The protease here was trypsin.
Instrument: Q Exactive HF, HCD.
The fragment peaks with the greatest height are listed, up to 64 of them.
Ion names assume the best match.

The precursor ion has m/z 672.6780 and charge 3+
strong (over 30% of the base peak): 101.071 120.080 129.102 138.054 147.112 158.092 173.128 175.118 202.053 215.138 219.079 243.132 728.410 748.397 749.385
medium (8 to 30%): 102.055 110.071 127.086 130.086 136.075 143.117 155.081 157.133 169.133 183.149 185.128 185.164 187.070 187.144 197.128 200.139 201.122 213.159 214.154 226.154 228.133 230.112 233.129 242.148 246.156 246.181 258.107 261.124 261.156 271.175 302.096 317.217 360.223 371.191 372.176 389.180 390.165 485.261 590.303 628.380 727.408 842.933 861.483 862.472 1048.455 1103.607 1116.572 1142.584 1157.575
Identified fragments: 147.112: y1 +K, 246.181: y2 +V, 317.217: y3 +A, 842.933: y17²⁺, 219.079: b2 +AM[Oxidation], 129.102: y1-H2O, 130.086: y1-NH3, 155.081: b2-CH4SO, 101.071: immonium Q, 102.055: immonium E, 110.071: immonium H, 120.080: immonium F
Peptide call: AM[Oxidation]ITAGAAGVHFEDQLAAVK
ID confidence: 90%
PTMs: oxidation on M2
Formula: C88H142N24O28S
Calculated monoisotopic mass: 2015.0146 Da
Error: -1.2 ppm
Explained intensity: 22%
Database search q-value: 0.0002
Order taken from the database: A1-M2, T4-A17